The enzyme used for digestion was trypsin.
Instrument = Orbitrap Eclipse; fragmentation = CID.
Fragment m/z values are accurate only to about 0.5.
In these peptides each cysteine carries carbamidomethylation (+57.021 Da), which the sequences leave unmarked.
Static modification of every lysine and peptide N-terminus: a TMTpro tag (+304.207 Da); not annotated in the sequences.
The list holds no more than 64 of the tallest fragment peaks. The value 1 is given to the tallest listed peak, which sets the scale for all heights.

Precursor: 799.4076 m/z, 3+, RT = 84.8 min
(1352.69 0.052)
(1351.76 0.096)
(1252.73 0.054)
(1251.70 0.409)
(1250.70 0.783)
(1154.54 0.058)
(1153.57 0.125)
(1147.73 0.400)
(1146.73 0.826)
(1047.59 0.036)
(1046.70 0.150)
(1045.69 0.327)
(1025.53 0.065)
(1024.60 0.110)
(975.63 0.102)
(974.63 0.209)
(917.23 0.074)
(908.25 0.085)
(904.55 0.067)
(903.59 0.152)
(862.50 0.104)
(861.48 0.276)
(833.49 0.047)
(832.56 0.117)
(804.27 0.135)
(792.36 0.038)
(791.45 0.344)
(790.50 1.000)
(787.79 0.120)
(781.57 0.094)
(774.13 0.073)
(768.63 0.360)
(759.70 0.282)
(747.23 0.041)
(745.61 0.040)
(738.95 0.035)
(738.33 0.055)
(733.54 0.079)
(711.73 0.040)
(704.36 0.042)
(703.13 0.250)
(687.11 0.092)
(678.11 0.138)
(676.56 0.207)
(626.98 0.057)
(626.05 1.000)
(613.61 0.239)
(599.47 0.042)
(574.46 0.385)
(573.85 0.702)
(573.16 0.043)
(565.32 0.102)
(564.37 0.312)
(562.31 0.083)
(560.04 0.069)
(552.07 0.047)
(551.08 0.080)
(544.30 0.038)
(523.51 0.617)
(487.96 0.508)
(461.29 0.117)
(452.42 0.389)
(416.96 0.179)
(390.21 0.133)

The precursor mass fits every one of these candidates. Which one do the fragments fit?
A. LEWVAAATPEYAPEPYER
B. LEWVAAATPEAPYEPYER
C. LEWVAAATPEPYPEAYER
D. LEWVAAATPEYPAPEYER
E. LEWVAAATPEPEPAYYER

LEWVAAATPEYAPEPYER (A). Looking at matched b and y ions, we get 17 for A, 15 for B, 14 for C, 15 for D and 14 for E.

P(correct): 0.99
Peak identities: 416.96 -> b4++, 452.42 -> b5++, 487.96 -> b6++, 523.51 -> b7++, 564.37 -> y4, 565.32 -> y4 isotope, 613.61 -> b9-H2O++, 626.05 -> y10++, 676.56 -> y11++, 678.11 -> b10-H2O++, 687.11 -> b10++, 703.13 -> y12-H2O++, 733.54 -> b3, 759.70 -> b11-H2O++, 768.63 -> b11++, 774.13 -> y14-H2O++, 790.50 -> y6, 791.45 -> y6 isotope, 804.27 -> b12++, 832.56 -> b4 or y15++, 861.48 -> y7, 862.50 -> y7 isotope, 903.59 -> b5, 904.55 -> b5 isotope, 908.25 -> b14-H2O++, 974.63 -> b6, 975.63 -> b6 isotope, 1024.60 -> y8, 1025.53 -> y8 isotope, 1045.69 -> b7, 1046.70 -> b7 isotope, 1146.73 -> b8, 1147.73 -> b8 isotope, 1153.57 -> y9, 1154.54 -> y9 isotope, 1250.70 -> y10, 1251.70 -> y10 isotope, 1351.76 -> y11, 1352.69 -> y11 isotope